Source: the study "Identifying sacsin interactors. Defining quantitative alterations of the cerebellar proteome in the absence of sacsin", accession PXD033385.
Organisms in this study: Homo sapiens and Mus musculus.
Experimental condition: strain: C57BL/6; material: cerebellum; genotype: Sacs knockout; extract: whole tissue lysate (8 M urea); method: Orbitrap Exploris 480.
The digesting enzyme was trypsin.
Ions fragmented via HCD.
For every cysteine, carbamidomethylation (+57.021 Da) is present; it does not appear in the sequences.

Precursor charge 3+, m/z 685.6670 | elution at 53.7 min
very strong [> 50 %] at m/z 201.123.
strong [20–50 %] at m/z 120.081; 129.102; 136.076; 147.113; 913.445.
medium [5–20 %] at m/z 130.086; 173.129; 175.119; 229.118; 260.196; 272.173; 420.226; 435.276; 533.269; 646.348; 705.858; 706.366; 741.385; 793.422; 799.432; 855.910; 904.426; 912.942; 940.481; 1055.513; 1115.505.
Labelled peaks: 175.119 -> y1 +R | 533.269 -> y4 +TQE | 646.348 -> y5 +I | 793.422 -> y6 +F | 940.481 -> y7 +F | 1055.513 -> y8 +D | 1115.505 -> b11 | 120.081 -> F immonium
Plausible peptides: {"ERGGNQTSGIDFFITQER": "very likely"}
PTMs: none
Molecular formula: C87H135N27O31
Calculated monoisotopic mass: 2053.9817 Da
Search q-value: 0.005
Measured neutral mass: 2053.979 Da